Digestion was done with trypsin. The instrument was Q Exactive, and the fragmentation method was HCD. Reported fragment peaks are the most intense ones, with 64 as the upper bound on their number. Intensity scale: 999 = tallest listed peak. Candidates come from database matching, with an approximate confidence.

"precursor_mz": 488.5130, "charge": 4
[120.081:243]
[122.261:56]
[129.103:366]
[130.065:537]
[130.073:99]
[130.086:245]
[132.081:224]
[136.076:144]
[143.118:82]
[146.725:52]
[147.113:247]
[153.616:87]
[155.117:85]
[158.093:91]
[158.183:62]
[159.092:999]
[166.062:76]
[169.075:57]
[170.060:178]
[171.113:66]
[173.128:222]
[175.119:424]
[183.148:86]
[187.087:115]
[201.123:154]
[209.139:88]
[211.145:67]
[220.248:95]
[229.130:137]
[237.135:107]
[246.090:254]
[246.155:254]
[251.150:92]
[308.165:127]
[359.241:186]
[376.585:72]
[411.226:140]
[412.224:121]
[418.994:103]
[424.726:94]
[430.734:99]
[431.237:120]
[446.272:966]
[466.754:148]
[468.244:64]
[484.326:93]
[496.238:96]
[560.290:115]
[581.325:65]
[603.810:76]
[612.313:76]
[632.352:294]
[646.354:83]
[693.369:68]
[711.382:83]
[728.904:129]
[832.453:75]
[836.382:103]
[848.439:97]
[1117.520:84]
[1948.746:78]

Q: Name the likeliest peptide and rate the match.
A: {"MNIHVVRPGDSIWSIAR": "firm"}

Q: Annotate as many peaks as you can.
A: 158.093 y1-NH3, 159.092 Imm-W, 173.128 internal SI-CO, 175.119 y1, 201.123 internal SI, 209.139 internal HV-CO, 229.130 y2-NH3, 237.135 internal HV, 246.090 b2, 246.155 y2, 251.150 internal IH, 308.165 y5-NH3^2, 359.241 y3, 446.272 y4, 496.238 b4, 560.290 b10^2, 603.810 b11^2, 632.352 y5

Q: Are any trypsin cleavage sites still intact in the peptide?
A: Missed sites: 0.

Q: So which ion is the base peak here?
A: The peak at m/z 159.092 belongs to Imm-W, i.e. the immonium ion of tryptophan.